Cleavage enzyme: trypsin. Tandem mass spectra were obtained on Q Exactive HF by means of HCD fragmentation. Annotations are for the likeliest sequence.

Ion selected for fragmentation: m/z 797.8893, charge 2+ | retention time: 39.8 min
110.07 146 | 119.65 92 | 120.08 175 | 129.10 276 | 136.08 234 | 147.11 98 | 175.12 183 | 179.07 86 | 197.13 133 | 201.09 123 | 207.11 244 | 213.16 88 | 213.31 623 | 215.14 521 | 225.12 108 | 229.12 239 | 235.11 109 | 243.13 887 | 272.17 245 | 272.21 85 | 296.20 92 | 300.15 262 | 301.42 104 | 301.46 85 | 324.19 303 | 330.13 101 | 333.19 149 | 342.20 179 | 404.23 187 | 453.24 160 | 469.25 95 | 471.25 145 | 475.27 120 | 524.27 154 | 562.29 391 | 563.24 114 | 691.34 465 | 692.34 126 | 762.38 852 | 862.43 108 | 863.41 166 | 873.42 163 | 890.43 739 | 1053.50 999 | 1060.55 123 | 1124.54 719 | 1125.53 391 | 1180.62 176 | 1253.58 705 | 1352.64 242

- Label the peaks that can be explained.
  y1: 175.12
y3: 333.19
y4: 404.23
y5: 475.27
y6: 562.29
y7: 691.34
y8: 762.38
y9: 890.43
y10: 1053.50
y11: 1124.54
y12: 1253.58
y13: 1352.64
b2: 243.13
b3: 342.20
b4: 471.25
y9-17: 873.42
b2-18: 225.12
b3-18: 324.19
b4-18: 453.24
b5-18: 524.27
a2: 215.14
internal EA: 201.09
internal AY-28: 207.11
internal LV: 213.16
internal VE: 229.12
internal AY: 235.11
internal VEA: 300.15
immonium Y: 136.08

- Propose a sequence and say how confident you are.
  ELVEAYQAESAATGR (0.99)

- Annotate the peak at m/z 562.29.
  The peak at m/z 562.29 is the ion y6, which here means the last 6 residues (SAATGR), charge 1+.

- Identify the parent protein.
  Chitinase, acidic.5 isoform X1 (chia.5, A0AC58IIG8), residues 161 to 175 (shared; other genes: 1).